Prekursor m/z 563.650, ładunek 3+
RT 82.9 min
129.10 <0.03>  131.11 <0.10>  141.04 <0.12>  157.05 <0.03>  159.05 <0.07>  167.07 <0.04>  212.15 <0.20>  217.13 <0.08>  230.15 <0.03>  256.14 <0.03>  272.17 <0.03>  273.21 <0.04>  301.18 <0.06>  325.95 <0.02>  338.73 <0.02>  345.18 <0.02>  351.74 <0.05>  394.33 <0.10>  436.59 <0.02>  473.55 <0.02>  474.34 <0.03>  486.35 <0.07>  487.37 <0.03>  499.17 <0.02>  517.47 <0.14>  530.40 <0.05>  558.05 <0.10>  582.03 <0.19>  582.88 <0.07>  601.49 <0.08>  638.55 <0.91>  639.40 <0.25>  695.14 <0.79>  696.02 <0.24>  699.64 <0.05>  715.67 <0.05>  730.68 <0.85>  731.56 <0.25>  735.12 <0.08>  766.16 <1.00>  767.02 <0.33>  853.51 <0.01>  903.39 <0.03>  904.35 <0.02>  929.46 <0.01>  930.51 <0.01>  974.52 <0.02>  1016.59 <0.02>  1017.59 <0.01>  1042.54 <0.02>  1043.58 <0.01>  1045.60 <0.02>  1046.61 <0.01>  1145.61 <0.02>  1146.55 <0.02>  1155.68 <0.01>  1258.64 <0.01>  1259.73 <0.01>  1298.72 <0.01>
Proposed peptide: GTAAILEYLRDRIPT, probability 0.99
Modified residues: none
Explained intensity: 71%
Species: Homo sapiens
Observed mass: 1687.928 Da
Order not fixed by the main ion series: G1-T2, Y8-R10, R12-I13, P14-T15
Peak annotations: 766.16 y13(2+), 638.55 y10(2+), 730.68 y12(2+), 695.14 y11(2+), 212.15 b3-H2O, 582.03 y9(2+), 517.47 y8(2+), 141.04 b2-H2O, 131.11 a2, 558.05 p-H2O(3+), 601.49 y5, 217.13 y2, 159.05 b2, 486.35 y4, 301.18 b4, 273.21 a4, 230.15 b3, 487.37 y4 iso1, 1145.61 y9-NH3, 1016.59 y8-NH3, 1146.55 y9-NH3 iso1, 1017.59 y8-NH3 iso1

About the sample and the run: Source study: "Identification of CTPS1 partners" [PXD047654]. Species: Homo sapiens. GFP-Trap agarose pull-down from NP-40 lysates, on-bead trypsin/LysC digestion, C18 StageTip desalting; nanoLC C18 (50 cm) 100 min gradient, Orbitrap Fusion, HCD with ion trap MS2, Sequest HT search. Experimental condition: strain: HEK293T; material: cells; extract: GFP-Trap immunoprecipitate, on-bead tryptic digest. Protease for the digest: trypsin. For these measurements the instrument was Orbitrap Fusion and fragmentation was done by HCD. MS2 resolution: low (0.5 m/z tolerance).